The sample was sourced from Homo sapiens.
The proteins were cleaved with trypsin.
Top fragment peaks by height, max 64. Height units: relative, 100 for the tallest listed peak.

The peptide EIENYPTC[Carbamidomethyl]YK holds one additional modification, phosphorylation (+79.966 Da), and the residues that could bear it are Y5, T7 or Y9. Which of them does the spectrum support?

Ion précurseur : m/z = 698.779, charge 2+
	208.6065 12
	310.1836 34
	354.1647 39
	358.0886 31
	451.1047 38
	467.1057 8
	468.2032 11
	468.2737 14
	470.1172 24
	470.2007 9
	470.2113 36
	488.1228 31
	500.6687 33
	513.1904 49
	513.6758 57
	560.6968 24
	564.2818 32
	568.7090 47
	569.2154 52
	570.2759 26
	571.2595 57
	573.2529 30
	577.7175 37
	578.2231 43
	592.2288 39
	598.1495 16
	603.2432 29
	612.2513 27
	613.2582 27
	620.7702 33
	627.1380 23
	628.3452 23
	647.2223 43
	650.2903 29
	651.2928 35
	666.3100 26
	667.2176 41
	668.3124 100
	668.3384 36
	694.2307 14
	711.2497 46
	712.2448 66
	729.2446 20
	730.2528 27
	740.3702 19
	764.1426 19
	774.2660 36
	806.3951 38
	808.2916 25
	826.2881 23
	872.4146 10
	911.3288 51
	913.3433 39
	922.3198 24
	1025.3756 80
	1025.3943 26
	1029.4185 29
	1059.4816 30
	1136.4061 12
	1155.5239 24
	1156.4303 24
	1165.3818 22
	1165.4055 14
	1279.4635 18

The site is Y5, that is, EIENY[Phospho]PTC[Carbamidomethyl]YK. The signal assigned to y4 at 571.2595, y5 at 668.3124 and b6 at 826.2881 is compatible with Y5 and not with T7. A fit to y3 at 470.2113, y4 at 571.2595 and y5 at 668.3124 is obtained with Y5 and not with Y9.

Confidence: very strong, 99%
Marked peaks:
470.21,y3
571.26,y4
668.31,y5
911.33,y6
1025.38,y7
513.19,y7++
577.72,y8++
729.24,b5
826.29,b6
650.29,y5-H2O
651.29,y5-NH3
1136.41,y8-H2O
568.71,y8-H2O++
354.16,b3-H2O
468.20,b4-H2O
711.25,b5-H2O
808.29,b6-H2O
569.22,y8-H2O++ 13C
578.22,y8++ 13C